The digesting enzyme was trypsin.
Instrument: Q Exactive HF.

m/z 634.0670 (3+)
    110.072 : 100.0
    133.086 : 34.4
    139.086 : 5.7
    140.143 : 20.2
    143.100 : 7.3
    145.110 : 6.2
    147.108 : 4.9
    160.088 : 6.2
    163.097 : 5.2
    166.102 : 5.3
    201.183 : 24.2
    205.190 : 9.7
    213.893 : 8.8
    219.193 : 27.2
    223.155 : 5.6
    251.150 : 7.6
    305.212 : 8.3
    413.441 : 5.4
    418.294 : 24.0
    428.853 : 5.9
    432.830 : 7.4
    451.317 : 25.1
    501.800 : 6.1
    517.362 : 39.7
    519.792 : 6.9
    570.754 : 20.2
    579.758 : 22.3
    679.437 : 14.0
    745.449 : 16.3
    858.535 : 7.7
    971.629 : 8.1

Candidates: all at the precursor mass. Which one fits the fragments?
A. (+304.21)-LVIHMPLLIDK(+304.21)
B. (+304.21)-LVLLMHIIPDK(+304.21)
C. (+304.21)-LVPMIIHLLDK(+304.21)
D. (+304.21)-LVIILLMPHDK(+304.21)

C, sequence (+304.21)-LVPMIIHLLDK(+304.21). The b and y ions that match come to 4 for A, 3 for B, 7 for C and 3 for D.

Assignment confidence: near certain
Marked peaks:
- y1+, 451.317
- y3+, 679.437
- b1+, 418.294
- b2+, 517.362
- b4+, 745.449
- b5+, 858.535
- b6+, 971.629
- int. IH-CO, 223.155
- int. IH, 251.150
- imm H, 110.072
- tag ion, 305.212